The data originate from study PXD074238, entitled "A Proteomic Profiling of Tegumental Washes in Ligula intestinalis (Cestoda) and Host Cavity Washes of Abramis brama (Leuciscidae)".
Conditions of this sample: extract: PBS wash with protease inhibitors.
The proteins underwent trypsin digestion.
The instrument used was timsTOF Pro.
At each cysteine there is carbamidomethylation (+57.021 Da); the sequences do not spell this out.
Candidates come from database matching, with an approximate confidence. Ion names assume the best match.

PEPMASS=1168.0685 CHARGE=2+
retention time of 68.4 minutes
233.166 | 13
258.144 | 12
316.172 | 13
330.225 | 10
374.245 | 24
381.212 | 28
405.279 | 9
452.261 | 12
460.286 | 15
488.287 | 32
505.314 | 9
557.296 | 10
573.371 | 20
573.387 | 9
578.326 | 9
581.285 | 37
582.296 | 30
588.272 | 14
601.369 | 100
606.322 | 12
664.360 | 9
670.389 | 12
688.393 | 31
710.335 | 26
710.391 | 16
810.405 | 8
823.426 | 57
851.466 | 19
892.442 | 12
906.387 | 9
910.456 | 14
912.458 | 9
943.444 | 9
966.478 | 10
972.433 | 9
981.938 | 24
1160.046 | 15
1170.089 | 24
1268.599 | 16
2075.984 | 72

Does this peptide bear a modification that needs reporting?
No modification to report.

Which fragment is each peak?
| m/z | ion |
|---|---|
| 381.212 | y3 |
| 581.285 | y5 |
| 710.335 | y6 |
| 823.426 | y7 |
| 910.456 | y8 |
| 1268.599 | y11 |
| 374.245 | b3 |
| 488.287 | b5 |
| 601.369 | b6 |
| 688.393 | b7 |
| 851.466 | b8 |
| 966.478 | b9 |
| 892.442 | y8-H2O |
| 972.433 | y18-H2O 2+ |
| 670.389 | b7-H2O |
| 233.166 | a2 |
| 573.371 | a6 |
| 258.144 | int(GLS) |

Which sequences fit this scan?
{"LFIGGLSYDTTEQSLEEAFSK": "99%"}

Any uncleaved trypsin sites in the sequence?
No.

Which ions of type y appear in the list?
y3, y5, y6, y7, y8 and y11.

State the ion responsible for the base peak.
That peak, m/z 601.369, is b6: the first 6 residues (LFIGGL), charge 1+.